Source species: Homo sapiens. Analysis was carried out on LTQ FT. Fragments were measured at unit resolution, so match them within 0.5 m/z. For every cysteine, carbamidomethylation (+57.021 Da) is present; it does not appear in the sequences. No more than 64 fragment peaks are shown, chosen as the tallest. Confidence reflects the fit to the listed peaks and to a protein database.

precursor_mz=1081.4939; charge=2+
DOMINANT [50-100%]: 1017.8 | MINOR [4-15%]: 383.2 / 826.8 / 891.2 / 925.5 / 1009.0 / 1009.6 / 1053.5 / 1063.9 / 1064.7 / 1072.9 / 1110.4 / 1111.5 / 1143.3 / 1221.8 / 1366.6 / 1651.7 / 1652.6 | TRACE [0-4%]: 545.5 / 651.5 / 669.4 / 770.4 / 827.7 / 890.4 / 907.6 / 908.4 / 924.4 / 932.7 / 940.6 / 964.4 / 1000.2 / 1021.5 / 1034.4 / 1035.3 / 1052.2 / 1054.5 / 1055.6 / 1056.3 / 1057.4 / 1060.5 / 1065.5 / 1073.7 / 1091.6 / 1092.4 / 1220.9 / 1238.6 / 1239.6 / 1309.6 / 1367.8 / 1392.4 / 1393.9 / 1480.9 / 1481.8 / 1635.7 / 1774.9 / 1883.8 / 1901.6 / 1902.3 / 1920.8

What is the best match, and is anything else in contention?
GAP[Oxidation]GPDGNNGAQGP[Oxidation]P[Oxidation]GPQGVQGGK
P(correct): 85%
Also possible: GAPGP[Oxidation]DGNNGAQGP[Oxidation]P[Oxidation]GPQGVQGGK - 10%
Same sequence; the site is what is uncertain.

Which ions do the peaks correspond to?
1017.8  y22 2+
1110.4  y12
1053.5  y11
1651.7  y18
1652.6  y18 iso1
1111.5  y12 iso1
1366.6  y15
1238.6  y13
932.7  y20 2+
1054.5  y11 iso1
924.4  b11
1052.2  b12
1367.8  y15 iso1
770.4  y8
1239.6  y13 iso1

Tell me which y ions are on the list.
y8, y11, y12, y13, y15, y18, y20 and y22.

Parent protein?
Collagen alpha-2(I) chain (COL1A2, P08123), residues 520 to 543.